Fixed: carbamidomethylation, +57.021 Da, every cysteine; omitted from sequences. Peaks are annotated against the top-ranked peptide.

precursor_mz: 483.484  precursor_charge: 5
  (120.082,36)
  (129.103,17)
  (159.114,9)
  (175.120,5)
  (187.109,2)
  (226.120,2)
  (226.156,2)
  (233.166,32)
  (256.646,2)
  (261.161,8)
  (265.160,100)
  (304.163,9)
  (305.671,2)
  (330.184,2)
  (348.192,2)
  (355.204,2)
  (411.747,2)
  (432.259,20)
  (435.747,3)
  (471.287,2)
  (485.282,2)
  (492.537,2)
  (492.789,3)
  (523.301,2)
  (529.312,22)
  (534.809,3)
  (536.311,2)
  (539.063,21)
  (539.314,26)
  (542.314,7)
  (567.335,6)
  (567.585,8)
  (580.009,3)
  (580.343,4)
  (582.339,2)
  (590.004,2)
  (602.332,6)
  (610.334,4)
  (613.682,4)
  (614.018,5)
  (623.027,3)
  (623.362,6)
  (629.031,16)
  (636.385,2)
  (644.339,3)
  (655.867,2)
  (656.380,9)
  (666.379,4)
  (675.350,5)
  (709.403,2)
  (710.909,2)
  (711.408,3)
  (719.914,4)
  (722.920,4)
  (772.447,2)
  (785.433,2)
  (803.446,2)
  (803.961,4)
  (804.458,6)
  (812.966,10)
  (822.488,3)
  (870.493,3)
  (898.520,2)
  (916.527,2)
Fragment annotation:
  175.120 y1 +R
  304.163 y2 +E
  432.259 y3 +K
  529.312 y4 +P
  265.160 y4++
  644.339 y5 +D
  602.332 y10++
  666.379 y11++ +K
  722.920 y12++ +L
  590.004 y15+++ +SHV
  613.682 y16+++ +A
  656.380 y17+++ +K
  261.161 b2 +FL
  348.192 b3 +S
  870.493 b8
  435.747 b8++
  485.282 b9++ +V
  629.031 b17+++
  256.646 y4-NH3++
  330.184 b3-H2O
  812.966 b15-NH3++
  233.166 a2
  159.114 internal SV-CO
  187.109 internal SV
  226.156 internal PK
  120.082 Imm-F
  614.018 y16+++ isotope
Assignment: FLSVKASHVLKGFLNKDPKER (99%)
Theoretical neutral mass: 2412.3641 Da | Source protein: Protein kinase C zeta type (PRKCZ, Q05513) | Protein's organism: Homo sapiens | Observed mass: 2412.384 Da

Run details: The sample is from Homo sapiens. The peptides result from digestion with trypsin. Fragmentation = HCD.